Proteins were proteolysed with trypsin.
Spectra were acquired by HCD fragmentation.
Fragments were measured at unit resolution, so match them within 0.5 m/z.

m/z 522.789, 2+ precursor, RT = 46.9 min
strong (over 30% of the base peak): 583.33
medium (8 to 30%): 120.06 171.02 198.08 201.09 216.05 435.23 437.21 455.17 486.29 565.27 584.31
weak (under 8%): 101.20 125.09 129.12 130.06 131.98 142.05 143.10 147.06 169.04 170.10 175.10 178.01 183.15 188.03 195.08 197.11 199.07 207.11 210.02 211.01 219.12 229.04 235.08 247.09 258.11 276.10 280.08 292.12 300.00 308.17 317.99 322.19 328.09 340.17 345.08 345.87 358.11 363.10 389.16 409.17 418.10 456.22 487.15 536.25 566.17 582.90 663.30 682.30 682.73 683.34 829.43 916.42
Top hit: [+57.0215]-ASFVPPLEK [85%]; alternatively anything else [15%]
Modifications: carbamidomethylation on the N-terminus; Elemental formula: C49H77N11O14; Theoretical neutral mass: 1043.5651 Da; Intensity explained: 56%; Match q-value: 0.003; Order not fixed by the main ion series: none
Peak labels:
583.33: y5
120.06: immonium F
584.31: y5 iso1
486.29: y4
198.08: b2-18
565.27: y5-18
216.05: b2
345.08: b3-18
682.30: y6
188.03: a2
276.10: y2
258.11: y2-18
487.15: y4 iso1
389.16: y3
147.06: y1
916.42: y8
829.43: y7
566.17: y5-18 iso1